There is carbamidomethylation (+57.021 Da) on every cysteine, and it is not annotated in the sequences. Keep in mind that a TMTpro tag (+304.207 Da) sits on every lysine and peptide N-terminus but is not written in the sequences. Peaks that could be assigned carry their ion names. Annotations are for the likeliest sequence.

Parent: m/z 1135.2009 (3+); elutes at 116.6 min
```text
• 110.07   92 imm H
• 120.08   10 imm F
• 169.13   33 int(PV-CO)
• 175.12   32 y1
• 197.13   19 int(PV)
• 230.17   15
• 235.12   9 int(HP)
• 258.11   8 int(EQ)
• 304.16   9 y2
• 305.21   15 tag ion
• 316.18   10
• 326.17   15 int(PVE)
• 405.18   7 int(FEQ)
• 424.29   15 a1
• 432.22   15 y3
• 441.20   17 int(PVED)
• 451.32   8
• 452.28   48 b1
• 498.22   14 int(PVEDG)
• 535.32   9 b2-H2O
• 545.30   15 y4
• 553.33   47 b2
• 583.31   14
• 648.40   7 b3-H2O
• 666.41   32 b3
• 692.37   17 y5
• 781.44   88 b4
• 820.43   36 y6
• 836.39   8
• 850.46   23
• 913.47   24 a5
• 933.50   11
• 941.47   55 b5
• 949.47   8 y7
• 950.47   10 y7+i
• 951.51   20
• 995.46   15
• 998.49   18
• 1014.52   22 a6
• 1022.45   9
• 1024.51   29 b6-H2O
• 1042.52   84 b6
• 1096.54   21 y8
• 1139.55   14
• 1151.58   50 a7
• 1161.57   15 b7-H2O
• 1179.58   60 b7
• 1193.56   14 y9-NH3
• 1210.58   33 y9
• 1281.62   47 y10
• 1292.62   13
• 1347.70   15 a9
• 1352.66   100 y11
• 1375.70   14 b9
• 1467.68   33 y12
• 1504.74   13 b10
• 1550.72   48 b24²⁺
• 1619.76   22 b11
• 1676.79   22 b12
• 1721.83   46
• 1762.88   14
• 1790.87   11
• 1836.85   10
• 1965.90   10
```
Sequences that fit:
1) FTLDCTHPVEDGIM(+15.99)DAANFEQFLQER: 0.99
Modifications: oxidation on M14
Molecular formula: C142[13C]7H224N36[15N]2O49S2
Precursor error: -0.4 ppm
Intensity explained: 83%
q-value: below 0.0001
Species: Mus musculus
Precursor neutral mass: 3402.581 Da
Order taken from the database: P8-V9, I13-M14

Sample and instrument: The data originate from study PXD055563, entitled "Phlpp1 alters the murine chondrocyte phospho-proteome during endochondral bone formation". Derived from Mus musculus. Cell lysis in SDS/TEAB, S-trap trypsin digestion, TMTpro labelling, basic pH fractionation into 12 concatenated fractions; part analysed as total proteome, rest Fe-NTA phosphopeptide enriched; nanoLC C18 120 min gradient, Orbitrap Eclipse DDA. Sample details: material: chondrocytes; extract: total protein (unenriched); fraction: 09. The enzyme used for digestion was trypsin.